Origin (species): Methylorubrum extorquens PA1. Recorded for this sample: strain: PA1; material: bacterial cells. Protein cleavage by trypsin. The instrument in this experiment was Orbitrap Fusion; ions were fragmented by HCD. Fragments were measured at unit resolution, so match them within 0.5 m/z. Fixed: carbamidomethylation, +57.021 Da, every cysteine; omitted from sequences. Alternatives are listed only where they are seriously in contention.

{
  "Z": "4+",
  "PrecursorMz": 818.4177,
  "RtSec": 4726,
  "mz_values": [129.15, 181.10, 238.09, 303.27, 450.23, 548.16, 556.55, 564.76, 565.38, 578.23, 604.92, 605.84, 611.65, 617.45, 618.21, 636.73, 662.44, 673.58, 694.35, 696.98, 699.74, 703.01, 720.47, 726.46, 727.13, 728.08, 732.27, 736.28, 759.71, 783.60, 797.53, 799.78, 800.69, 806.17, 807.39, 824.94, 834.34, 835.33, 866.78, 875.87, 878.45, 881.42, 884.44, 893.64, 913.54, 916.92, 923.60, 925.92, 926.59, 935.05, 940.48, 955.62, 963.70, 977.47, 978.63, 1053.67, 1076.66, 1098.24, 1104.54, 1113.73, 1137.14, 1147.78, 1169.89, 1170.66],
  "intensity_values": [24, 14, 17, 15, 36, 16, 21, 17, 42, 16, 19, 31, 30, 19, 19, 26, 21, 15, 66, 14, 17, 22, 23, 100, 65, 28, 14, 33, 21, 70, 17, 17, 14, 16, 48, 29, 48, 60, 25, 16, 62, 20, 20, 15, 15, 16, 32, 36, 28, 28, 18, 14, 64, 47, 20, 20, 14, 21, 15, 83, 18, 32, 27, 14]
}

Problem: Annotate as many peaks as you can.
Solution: {"a1": 129.15, "y4": 450.23, "b15^3": 556.55, "y5": 565.38, "b11^2": 604.92, "b12^2": 662.44, "y13^2": 673.58, "y6": 694.35, "b13^2": 727.13, "b14^2": 783.60, "y7": 807.39, "b15-H2O^2": 824.94, "b15^2": 834.34, "y8": 878.45, "b16^2": 884.44, "b8": 923.60, "b17^2": 935.05, "b18^2": 963.70, "y9": 977.47, "y9 M+1": 978.63, "b20-H2O^2": 1053.67, "y10": 1076.66, "b21^2": 1098.24, "b22^2 or y11": 1147.78}

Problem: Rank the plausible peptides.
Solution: RVWTVHGSDGLDEITTTGPTAVVALEDGAFR
Probability correct: 0.99